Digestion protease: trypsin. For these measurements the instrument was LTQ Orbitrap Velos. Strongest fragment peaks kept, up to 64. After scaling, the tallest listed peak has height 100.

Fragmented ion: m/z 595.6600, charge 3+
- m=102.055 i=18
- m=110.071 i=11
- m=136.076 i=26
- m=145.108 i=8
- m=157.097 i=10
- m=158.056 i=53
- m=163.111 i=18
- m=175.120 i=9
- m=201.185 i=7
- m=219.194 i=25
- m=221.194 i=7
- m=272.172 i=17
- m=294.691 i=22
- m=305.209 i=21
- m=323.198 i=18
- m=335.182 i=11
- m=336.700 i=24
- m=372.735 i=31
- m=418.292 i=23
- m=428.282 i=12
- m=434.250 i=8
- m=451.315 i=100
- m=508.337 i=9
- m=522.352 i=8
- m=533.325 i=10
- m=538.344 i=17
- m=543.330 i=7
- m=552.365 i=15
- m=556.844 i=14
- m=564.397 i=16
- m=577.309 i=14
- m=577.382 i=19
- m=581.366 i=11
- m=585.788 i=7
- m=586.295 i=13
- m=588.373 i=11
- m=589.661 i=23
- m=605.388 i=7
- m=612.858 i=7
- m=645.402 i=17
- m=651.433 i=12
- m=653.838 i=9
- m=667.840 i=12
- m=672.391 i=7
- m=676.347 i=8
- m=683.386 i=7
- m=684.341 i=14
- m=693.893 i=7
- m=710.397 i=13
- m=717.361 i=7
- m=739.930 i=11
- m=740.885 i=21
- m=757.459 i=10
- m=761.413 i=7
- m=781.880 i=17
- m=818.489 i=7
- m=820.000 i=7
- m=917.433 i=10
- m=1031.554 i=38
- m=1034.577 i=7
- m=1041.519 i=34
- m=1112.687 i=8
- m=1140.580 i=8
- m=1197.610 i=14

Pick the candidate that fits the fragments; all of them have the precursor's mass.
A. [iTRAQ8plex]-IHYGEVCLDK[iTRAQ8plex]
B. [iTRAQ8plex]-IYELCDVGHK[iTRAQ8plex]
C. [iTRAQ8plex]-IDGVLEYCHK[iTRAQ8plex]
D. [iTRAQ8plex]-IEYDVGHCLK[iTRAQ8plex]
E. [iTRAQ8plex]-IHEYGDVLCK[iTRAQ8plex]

Option B, [iTRAQ8plex]-IYELCDVGHK[iTRAQ8plex]. Tally of matched b and y ions: 4 for A, 14 for B, 8 for C, 6 for D and 4 for E.

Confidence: near certain
What each peak is: 451.315: y(1), 588.373: y(2), 294.691: y(2) 2+, 645.402: y(3), 323.198: y(3) 2+, 372.735: y(4) 2+, 684.341: y(9) 2+, 418.292: b(1), 581.366: b(2), 710.397: b(3), 1041.519: b(6), 1140.580: b(7), 1197.610: b(8), 667.840: b(9) 2+, 589.661: parent-H2O 3+, 102.055: imm(E), 110.071: imm(H), 136.076: imm(Y), 305.209: cleaved tag